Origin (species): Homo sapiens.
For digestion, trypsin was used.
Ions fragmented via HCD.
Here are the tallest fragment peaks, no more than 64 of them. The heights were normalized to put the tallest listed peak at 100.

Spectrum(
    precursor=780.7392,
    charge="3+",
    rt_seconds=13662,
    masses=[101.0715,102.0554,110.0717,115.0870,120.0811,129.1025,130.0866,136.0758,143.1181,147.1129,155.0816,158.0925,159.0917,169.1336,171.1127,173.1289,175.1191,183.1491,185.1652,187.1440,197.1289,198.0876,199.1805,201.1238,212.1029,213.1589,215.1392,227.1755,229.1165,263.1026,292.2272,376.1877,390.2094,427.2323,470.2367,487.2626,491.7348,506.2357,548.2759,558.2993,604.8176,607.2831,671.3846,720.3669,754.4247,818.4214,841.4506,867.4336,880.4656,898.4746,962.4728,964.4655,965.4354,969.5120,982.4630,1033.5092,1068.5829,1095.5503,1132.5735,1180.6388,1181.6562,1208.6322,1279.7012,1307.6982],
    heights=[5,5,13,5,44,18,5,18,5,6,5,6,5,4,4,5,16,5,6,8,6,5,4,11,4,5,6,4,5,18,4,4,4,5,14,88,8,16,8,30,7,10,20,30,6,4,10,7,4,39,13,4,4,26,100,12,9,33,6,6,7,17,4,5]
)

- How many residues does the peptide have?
  Peptide length = 22 residues.

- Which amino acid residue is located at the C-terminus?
  Arginine (R).

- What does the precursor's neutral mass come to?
  The calculation (m/z − 1.00728) × 3 returns 2339.196 Da.

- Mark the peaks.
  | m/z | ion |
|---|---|
| 175.1191 | y1 |
| 390.2094 | y4 |
| 487.2626 | y5 |
| 558.2993 | y6 |
| 671.3846 | y7 |
| 818.4214 | y8 |
| 962.4728 | y10 |
| 1033.5092 | y11 |
| 1132.5735 | y12 |
| 506.2357 | b4 |
| 607.2831 | b5 |
| 720.3669 | b6 |
| 867.4336 | b7 |
| 982.4630 | b8 |
| 491.7348 | b8++ |
| 1095.5503 | b9 |
| 548.2759 | b9++ |
| 1208.6322 | b10 |
| 604.8176 | b10++ |
| 1307.6982 | b11 |
| 158.0925 | y1-NH3 |
| 470.2367 | y5-NH3 |
| 754.4247 | y8-CH4SO |
| 841.4506 | y9-CH4SO |
| 898.4746 | y10-CH4SO |
| 969.5120 | y11-CH4SO |
| 1068.5829 | y12-CH4SO |
| 1181.6562 | y13-CH4SO |
| 965.4354 | b8-NH3 |
| 1180.6388 | a10 |
| 1279.7012 | a11 |
| 143.1181 | internal VA-CO |
| 155.0816 | internal PG |
| 171.1127 | internal VA |
| 185.1652 | internal LV-CO |
| 187.1440 | internal TL-CO |
| 197.1289 | internal TL-H2O |
| 199.1805 | internal IL-CO |
| 201.1238 | internal DI-CO |
| 212.1029 | internal PGG |
| 213.1589 | internal LV |
| 215.1392 | internal TL |
| 227.1755 | internal IL |
| 229.1165 | internal DI |
| 263.1026 | internal FD |
| 376.1877 | internal LFD |
| 120.0811 | F immonium |
| 136.0758 | Y immonium |

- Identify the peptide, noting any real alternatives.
  RYADTLFDILVAGSM(ox)LAPGGTR
How sure: 99%

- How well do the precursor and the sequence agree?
  Theory gives m/z 780.7387; the error is then +0.6 ppm.